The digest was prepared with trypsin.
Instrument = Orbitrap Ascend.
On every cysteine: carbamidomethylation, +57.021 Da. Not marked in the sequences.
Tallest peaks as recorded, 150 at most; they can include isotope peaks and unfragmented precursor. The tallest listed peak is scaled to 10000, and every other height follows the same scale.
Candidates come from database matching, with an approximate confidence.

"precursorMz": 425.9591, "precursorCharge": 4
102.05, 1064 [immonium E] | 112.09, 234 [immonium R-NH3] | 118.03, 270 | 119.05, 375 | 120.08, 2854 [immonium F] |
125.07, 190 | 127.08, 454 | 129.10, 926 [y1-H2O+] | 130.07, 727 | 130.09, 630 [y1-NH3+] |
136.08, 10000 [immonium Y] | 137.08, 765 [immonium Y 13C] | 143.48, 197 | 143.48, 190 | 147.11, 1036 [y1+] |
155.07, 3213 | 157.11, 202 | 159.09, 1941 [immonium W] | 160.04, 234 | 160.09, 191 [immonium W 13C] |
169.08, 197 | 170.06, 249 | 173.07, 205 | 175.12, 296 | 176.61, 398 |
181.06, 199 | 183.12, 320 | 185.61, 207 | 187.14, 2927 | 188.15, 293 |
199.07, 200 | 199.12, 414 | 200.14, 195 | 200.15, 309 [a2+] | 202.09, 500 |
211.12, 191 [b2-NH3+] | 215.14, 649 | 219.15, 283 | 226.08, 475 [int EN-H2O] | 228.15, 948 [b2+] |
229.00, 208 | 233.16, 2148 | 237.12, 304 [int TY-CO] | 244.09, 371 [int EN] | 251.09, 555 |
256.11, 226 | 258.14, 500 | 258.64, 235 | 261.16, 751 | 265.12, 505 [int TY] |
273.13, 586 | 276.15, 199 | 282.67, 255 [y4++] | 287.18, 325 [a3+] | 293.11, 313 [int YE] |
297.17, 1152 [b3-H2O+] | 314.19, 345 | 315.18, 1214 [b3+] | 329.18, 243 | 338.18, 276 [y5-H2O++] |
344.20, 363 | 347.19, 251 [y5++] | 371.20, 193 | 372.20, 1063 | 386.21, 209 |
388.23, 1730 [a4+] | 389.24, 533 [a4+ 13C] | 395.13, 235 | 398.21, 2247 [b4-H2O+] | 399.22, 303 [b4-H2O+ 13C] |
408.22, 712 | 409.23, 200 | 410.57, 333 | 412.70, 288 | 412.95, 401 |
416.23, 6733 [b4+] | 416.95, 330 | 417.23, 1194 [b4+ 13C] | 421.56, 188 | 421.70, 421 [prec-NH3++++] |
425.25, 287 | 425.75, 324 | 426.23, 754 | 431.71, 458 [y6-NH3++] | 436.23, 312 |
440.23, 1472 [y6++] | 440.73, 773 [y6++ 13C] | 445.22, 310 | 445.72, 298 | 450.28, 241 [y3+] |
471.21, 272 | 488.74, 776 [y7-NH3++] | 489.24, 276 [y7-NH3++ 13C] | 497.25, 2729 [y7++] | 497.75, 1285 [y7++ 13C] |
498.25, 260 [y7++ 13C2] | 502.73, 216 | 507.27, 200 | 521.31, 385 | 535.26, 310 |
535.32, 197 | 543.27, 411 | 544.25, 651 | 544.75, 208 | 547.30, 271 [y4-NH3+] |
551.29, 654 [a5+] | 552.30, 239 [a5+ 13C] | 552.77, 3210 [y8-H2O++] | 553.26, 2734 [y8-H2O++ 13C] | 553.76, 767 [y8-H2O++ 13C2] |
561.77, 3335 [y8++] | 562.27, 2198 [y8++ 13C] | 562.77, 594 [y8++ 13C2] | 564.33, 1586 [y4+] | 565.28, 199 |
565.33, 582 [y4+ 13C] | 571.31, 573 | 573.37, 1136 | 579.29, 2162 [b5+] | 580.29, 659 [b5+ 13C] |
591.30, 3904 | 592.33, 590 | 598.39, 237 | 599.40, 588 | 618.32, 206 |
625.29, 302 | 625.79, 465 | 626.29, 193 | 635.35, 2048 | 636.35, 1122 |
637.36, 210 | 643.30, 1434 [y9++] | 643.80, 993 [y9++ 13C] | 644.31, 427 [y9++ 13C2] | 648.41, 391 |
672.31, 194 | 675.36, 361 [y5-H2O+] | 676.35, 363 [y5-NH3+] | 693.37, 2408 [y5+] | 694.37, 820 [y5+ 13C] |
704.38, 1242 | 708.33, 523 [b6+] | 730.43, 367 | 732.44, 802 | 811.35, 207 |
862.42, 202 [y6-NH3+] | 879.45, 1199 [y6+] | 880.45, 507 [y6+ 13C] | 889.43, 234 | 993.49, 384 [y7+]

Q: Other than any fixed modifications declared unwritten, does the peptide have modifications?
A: None to report.

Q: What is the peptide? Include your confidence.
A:
1. RASTYENWENRFK [99%]

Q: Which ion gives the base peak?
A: m/z: 136.08 | Ion: immonium Y | Description: the immonium ion of tyrosine

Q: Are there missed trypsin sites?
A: Missed after R1 and R11; count 2.

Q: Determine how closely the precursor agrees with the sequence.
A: The m/z should be 425.9589 in theory, so the error is +0.4 ppm.

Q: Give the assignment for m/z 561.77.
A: Ion: y8++. m/z: 561.77. Corresponds to the last 8 residues (ENWENRFK), charge 2+.